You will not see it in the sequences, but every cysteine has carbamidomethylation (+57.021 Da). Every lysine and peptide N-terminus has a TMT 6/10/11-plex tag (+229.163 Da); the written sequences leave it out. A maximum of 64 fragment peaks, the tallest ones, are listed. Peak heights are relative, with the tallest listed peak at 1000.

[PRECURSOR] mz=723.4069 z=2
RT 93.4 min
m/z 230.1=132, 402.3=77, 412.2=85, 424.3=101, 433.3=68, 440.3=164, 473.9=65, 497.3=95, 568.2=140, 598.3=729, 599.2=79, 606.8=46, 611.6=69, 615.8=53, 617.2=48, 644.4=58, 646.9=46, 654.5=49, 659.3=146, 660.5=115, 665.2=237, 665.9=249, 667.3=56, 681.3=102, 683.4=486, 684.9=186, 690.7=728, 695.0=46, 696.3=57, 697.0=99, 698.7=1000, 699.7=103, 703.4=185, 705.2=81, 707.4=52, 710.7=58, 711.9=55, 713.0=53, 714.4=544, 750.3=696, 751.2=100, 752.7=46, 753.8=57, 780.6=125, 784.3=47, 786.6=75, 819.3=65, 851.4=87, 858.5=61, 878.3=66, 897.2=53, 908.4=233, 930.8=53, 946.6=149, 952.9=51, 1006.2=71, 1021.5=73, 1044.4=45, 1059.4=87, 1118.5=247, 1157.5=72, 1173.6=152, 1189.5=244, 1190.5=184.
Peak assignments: y3+ +LNR = 402.3; y5+ +PV = 598.3; y7+ +IS[+79.9663] = 878.3; b2+ +PL = 440.3; b3+ +G = 497.3; b4+ +A = 568.2; b5+ +I = 681.3; b8+ +S[+79.9663]PV = 1044.4; b9+ +L = 1157.5; y6-H3PO4+ = 667.3; y7-H3PO4+ = 780.6; y8-H3PO4+ = 851.4; y9-H3PO4+ = 908.4; y10-H3PO4+ = 1021.5; b6-H3PO4+ = 750.3; b8-H3PO4+ = 946.6; b9-H3PO4+ = 1059.4; b10-H3PO4+ = 1173.6; a2+ = 412.2; parent-H2O++ = 714.4; y5+ isotope = 599.2; b6-H3PO4+ isotope = 751.2
Top hit: PLGAIS[+79.9663]PVLNR
Certainty: 99%
Molecular formula: C59[13C]4H110N16[15N]O19P
Calculated mass: 1444.8006 Da
Error: -0.9 ppm
Matched intensity: 40%
Backbone bonds with an ion: 7 of 10

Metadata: organism=Homo sapiens. Recorded for this sample: strain: HEK293T; material: cells; extract: phosphopeptide enrichment (Fe-NTA); fraction: 1. Cleavage enzyme: trypsin. Run on Orbitrap Fusion Lumos, fragmented with CID. Fragment m/z values are accurate only to about 0.5.